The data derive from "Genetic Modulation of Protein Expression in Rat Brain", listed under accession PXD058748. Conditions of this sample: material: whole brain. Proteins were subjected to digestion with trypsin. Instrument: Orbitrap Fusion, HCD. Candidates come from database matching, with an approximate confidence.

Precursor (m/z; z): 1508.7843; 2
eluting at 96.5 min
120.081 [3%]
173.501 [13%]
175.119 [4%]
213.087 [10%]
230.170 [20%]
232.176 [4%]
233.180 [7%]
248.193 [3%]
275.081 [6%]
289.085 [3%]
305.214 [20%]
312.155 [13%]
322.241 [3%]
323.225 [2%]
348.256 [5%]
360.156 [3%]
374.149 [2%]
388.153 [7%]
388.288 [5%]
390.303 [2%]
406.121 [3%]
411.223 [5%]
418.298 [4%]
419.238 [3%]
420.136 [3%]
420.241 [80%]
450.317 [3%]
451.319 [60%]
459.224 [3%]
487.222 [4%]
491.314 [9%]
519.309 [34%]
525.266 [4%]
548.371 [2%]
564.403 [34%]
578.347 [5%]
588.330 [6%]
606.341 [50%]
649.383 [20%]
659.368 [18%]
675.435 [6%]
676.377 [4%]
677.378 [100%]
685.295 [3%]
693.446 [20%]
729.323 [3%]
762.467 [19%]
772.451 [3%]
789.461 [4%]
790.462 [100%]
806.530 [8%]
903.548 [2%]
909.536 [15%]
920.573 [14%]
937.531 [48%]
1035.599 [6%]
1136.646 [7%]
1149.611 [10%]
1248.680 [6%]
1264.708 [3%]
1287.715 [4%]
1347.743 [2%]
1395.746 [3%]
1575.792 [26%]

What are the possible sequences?
#1 [TMTpro]-DVSALFPDVVNC[Carbamidomethyl]MQTDNLELK[TMTpro] [99%]

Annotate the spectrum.
y(1) (451.32); y(2) (564.40); y(3) (693.45); y(4) (806.53); y(5) (920.57); y(6) (1035.60); y(7) (1136.65); y(8) (1264.71); y(9) (1395.75); b(1) (420.24); b(2) (519.31); b(3) (606.34); b(4) (677.38); b(5) (790.46); b(6) (937.53); b(8) (1149.61); b(9) (1248.68); b(10) (1347.74); y(3)-H2O (675.44); y(5)-NH3 (903.55); b(3)-H2O (588.33); b(4)-H2O (659.37); b(5)-H2O (772.45); a(2) (491.31); a(3) (578.35); a(4) (649.38); a(5) (762.47); a(6) (909.54); int. PD (213.09); int. NC[Carbamidomethyl] (275.08); int. PDV (312.16); int. FPD (360.16); int. VNC[Carbamidomethyl] (374.15); int. NC[Carbamidomethyl]M (406.12); int. PDVV (411.22); int. C[Carbamidomethyl]MQ (420.14); int. FPDV (459.22); int. PDVVN (525.27); int. PDVVNC[Carbamidomethyl] (685.30); imm F (120.08); tag ion (305.21)